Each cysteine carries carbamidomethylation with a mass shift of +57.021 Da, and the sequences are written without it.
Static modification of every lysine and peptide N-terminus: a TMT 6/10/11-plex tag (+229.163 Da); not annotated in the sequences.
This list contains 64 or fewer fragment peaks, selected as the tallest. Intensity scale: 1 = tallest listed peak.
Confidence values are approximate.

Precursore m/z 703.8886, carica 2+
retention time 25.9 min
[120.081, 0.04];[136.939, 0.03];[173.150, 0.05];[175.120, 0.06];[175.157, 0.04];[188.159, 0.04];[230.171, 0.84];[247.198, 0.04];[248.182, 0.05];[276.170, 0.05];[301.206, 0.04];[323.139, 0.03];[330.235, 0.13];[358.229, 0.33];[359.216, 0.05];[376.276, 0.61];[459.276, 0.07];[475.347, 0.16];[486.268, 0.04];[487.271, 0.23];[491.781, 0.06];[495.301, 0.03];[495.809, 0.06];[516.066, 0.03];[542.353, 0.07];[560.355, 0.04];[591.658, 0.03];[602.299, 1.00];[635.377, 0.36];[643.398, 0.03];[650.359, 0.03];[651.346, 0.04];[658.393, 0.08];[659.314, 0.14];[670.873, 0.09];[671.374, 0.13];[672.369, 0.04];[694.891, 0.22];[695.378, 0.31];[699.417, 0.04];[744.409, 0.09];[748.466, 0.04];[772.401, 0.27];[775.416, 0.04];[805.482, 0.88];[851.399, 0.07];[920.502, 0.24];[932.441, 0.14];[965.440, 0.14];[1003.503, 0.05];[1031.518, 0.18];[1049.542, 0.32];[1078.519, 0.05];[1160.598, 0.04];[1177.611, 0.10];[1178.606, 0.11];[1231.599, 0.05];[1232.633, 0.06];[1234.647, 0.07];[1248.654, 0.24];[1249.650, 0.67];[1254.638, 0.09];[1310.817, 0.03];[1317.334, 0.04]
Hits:
1. QEDGICVK, probability 0.99
Precursor mass error: -1.0 ppm
Backbone bonds with an ion: 7 of 7
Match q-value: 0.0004
Species: Mus musculus
Assigned peaks:
[120.081, 0.04] unassigned;[136.939, 0.03] unassigned;[173.150, 0.05] unassigned;[175.120, 0.06] unassigned;[175.157, 0.04] unassigned;[188.159, 0.04] unassigned;[230.171, 0.84] cleaved tag;[247.198, 0.04] unassigned;[248.182, 0.05] unassigned;[276.170, 0.05] unassigned;[301.206, 0.04] unassigned;[323.139, 0.03] unassigned;[330.235, 0.13] a1;[358.229, 0.33] b1;[359.216, 0.05] unassigned;[376.276, 0.61] y1;[459.276, 0.07] a2;[475.347, 0.16] y2;[486.268, 0.04] unassigned;[487.271, 0.23] b2;[491.781, 0.06] unassigned;[495.301, 0.03] unassigned;[495.809, 0.06] unassigned;[516.066, 0.03] unassigned;[542.353, 0.07] unassigned;[560.355, 0.04] unassigned;[591.658, 0.03] unassigned;[602.299, 1.00] b3;[635.377, 0.36] y3;[643.398, 0.03] unassigned;[650.359, 0.03] unassigned;[651.346, 0.04] unassigned;[658.393, 0.08] unassigned;[659.314, 0.14] b4;[670.873, 0.09] unassigned;[671.374, 0.13] unassigned;[672.369, 0.04] unassigned;[694.891, 0.22] precursor-H2O²⁺;[695.378, 0.31] precursor-NH3²⁺;[699.417, 0.04] unassigned;[744.409, 0.09] a5;[748.466, 0.04] y4;[772.401, 0.27] b5;[775.416, 0.04] unassigned;[805.482, 0.88] y5;[851.399, 0.07] unassigned;[920.502, 0.24] y6;[932.441, 0.14] b6;[965.440, 0.14] unassigned;[1003.503, 0.05] unassigned;[1031.518, 0.18] b7;[1049.542, 0.32] y7;[1078.519, 0.05] unassigned;[1160.598, 0.04] unassigned;[1177.611, 0.10] unassigned;[1178.606, 0.11] unassigned;[1231.599, 0.05] unassigned;[1232.633, 0.06] unassigned;[1234.647, 0.07] unassigned;[1248.654, 0.24] unassigned;[1249.650, 0.67] unassigned;[1254.638, 0.09] unassigned;[1310.817, 0.03] unassigned;[1317.334, 0.04] unassigned

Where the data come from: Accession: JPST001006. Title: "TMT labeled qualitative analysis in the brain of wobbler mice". The sample was prepared from Mus musculus. Experimental condition: material: brain; tmt mix: wobbler and wild type; fraction: 5. The proteins had been digested by trypsin. Spectrometer: Q Exactive.